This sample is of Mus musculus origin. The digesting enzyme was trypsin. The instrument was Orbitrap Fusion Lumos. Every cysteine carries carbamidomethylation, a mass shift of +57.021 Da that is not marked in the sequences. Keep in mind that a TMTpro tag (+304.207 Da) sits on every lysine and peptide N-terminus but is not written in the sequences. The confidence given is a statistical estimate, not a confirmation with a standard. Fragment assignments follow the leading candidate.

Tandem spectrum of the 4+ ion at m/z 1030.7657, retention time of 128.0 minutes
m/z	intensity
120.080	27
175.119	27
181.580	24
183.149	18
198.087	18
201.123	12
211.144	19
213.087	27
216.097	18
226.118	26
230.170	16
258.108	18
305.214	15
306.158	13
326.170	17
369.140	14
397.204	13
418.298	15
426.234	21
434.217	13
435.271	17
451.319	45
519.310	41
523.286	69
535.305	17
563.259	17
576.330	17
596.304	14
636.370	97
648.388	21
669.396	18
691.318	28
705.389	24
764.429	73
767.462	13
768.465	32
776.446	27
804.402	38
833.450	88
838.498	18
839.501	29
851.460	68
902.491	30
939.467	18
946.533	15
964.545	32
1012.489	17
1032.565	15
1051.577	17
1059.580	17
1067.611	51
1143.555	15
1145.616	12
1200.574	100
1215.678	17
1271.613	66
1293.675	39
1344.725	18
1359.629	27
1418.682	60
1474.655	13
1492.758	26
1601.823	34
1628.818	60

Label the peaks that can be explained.
175.119 → y1 +R
306.158 → y2 +M
434.217 → y3 +Q
563.259 → y4 +E
691.318 → y5 +Q
804.402 → y6 +L
1143.555 → y9 +NPQ
1200.574 → y10 +G
1271.613 → y11 +A
1418.682 → y12 +F
1628.818 → y14 +PL
523.286 → b2 +SM
636.370 → b3 +L
764.429 → b4 +Q
851.460 → b5 +S
964.545 → b6 +L
1051.577 → b7 +S
1293.675 → b9 +QN
1012.489 → y8-NH3
833.450 → b5-H2O
946.533 → b6-H2O
1601.823 → b12-NH3
183.149 → int PL-CO
198.087 → int QS-H2O
201.123 → int SL
211.144 → int PL
213.087 → int PD
216.097 → int QS
226.118 → int PQ
258.108 → int QE
326.170 → int PDL
596.304 → int PQLQE
120.080 → immonium F
305.214 → tag ion

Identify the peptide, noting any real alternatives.
SMLQSLSQNPDLAAQMMLNNPLFAGNPQLQEQMR
Assignment confidence: 0.99
Other contenders: none

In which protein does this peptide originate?
Ubiquilin-1 (Ubqln1, Q8R317), residues 396 to 429.

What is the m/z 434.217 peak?
m/z 434.217 is assigned as y3, that is, the last 3 residues (QMR), charge 1+.

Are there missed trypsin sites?
Missed cleavages: none.